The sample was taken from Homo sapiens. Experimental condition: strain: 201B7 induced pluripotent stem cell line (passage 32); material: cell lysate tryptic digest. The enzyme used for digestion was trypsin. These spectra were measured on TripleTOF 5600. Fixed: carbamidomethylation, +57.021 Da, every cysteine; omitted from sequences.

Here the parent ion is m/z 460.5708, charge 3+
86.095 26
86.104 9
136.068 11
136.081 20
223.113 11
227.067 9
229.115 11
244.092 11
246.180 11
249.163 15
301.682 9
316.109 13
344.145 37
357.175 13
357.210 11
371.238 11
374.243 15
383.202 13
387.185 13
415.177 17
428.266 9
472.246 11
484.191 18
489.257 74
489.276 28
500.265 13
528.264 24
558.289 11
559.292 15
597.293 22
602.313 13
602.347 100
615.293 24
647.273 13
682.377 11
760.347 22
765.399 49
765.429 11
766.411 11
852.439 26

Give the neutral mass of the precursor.
Taking the proton mass 1.00728 off the m/z and then multiplying by 3 gives 1378.691 Da.

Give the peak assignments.
| m/z | ion |
|---|---|
| 86.095 | imm L/I |
| 229.115 | b2 |
| 244.092 | internal DQ |
| 246.180 | y2 |
| 301.682 | y5++ |
| 344.145 | b3 |
| 357.175 | internal LDQ |
| 357.210 | y3-NH3 |
| 374.243 | y3 |
| 387.185 | a4 |
| 415.177 | b4 |
| 472.246 | y4-NH3 |
| 489.276 | y4 |
| 528.264 | b5 |
| 597.293 | b6-H2O |
| 602.347 | y5 |
| 615.293 | b6 |
| 760.347 | b7-H2O |
| 765.429 | y6 |
| 852.439 | y7 |

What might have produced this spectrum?
VEDALSYLDQVK, probability 99%

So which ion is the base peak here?
m/z: 602.347 | Ion: y5 | Description: the last 5 residues (LDQVK), charge 1+

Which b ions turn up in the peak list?
b2, b3, b4, b5 and b6.